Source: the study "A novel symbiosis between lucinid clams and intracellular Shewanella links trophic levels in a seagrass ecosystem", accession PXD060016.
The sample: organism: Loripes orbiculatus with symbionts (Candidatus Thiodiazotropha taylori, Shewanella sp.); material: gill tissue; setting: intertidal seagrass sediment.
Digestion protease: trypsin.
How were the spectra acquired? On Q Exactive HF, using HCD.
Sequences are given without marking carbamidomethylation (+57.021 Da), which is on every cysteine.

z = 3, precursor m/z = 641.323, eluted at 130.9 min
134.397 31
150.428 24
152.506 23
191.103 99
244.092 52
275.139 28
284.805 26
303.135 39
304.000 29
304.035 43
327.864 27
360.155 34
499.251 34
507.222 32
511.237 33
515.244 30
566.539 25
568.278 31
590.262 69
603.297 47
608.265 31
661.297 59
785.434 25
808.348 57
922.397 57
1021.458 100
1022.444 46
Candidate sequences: {"(+26)-EFGFTAENVLAAINEVTA": "40%"}
Precursor neutral mass: 1920.947 Da
Peak identities: 191.103: y2, 303.135: b2, 360.155: b3, 507.222: b4, 608.265: b5, 808.348: b7, 922.397: b8, 1021.458: b9, 515.244: y5-H2O, 590.262: b5-H2O, 661.297: b6-H2O, 275.139: a2, 244.092: int. EN